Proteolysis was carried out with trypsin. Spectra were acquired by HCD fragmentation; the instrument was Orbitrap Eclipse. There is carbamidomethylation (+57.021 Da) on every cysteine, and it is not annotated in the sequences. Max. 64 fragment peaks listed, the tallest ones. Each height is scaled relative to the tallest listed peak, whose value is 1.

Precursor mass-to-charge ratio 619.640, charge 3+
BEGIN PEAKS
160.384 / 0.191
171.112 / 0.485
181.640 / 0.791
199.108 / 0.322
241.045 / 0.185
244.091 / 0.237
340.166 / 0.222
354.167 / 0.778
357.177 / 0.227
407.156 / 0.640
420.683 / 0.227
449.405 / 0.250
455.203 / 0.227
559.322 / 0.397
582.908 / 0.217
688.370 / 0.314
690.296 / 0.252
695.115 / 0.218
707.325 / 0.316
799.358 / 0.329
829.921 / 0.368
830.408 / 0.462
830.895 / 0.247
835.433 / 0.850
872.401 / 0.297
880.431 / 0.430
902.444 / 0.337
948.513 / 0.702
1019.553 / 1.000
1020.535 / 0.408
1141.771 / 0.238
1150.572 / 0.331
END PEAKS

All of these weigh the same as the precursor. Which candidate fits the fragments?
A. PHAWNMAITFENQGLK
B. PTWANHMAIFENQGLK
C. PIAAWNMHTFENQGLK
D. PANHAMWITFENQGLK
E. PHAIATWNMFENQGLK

B, peptide PTWANHMAIFENQGLK. A count of matched b and y ions gives 5 for A, 12 for B, 5 for C, 5 for D and 5 for E.

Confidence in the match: very high, 99%
Interpreted peaks: 559.322 y5 | 688.370 y6 | 835.433 y7 | 948.513 y8 | 1019.553 y9 | 829.921 y14++ | 880.431 y15++ | 199.108 b2 | 707.325 b6 | 354.167 b6++ | 455.203 b8++ | 799.358 b14++ | 690.296 b6-NH3 | 171.112 a2 | 244.091 EN internal